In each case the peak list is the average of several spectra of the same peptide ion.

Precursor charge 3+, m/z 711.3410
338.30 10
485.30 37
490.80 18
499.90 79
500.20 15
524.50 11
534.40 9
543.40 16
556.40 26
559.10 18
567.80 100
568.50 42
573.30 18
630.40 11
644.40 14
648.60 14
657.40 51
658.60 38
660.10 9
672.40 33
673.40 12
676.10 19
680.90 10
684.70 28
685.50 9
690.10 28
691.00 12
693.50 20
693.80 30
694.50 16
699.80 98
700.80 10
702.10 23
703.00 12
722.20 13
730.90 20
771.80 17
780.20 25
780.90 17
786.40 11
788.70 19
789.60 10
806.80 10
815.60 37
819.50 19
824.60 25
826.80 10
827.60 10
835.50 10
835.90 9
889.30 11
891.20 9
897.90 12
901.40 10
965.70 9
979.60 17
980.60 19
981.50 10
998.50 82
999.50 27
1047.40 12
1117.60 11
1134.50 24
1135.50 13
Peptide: SPFLQVFNNSPDETAFYR (confidence 99%)
PTMs: none
Monoisotopic mass: 2131.0011 Da
Matched intensity: 47%
Backbone bonds with an ion: 12 of 17
Source protein: Protein transport protein sec23-1 (sec231, O74873)
Residues: 581-598
Taxon: Schizosaccharomyces pombe
Order not fixed by the main ion series: S1-Q5
Identified fragments: [(338.30, "y2"), (485.30, "y3"), (499.90, "y8++"), (524.50, "b9++"), (543.40, "y9++"), (556.40, "y4"), (567.80, "b10++"), (573.30, "b5"), (644.40, "a6"), (657.40, "y5"), (672.40, "b6"), (673.40, "b6 isotope"), (730.90, "y12++"), (786.40, "y6"), (815.60, "b15-H2O++"), (819.50, "b7"), (824.60, "b15++"), (897.90, "b16++"), (901.40, "y7"), (979.60, "b17++"), (998.50, "y8"), (999.50, "y8 isotope")]

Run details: The biological material was derived from Schizosaccharomyces pombe. MS2 fragmentation method: CID. MS2 resolution: low (0.5 m/z tolerance).